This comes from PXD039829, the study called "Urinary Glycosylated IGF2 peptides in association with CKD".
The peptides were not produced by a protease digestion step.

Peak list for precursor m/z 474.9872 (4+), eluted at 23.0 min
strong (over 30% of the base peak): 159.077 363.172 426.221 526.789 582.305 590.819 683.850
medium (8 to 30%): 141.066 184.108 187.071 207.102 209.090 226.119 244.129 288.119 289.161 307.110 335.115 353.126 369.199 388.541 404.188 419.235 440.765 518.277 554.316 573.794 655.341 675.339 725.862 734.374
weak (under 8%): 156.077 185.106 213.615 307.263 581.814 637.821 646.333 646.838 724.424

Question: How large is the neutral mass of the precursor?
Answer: 1895.920 Da; that is (m/z − 1.00728) times 4.

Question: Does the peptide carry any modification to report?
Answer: Negative.

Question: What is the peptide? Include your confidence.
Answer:
#1 DKGETGEQGDRGIKGHRG, probability 99%

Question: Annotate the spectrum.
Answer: {"int(TG-18)": 141.066, "int(TG)": 159.077, "y3^2": 185.106, "int(GE)": 187.071, "y4^2": 213.615, "b2-18": 226.119, "b2": 244.129, "int(GET)": 288.119, "y3": 369.199, "y4": 426.221, "y8^2": 440.765, "y10-17^2": 518.277, "y10^2": 526.789, "y5": 554.316, "y11-18^2": 581.814, "y11-17^2": 582.305, "y11^2": 590.819, "y12-18^2": 646.333, "y12-18^2 isotope": 646.838, "y12^2": 655.341, "y13-17^2": 675.339, "y13^2": 683.850, "y7": 724.424, "y14-17^2": 725.862, "y14^2": 734.374}

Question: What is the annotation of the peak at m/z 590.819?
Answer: Peak m/z 590.819 -> y11^2: the last 11 residues (QGDRGIKGHRG), charge 2+.

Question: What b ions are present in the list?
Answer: b2.

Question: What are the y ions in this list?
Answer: y3, y4, y5, y7, y8, y10, y11, y12, y13 and y14.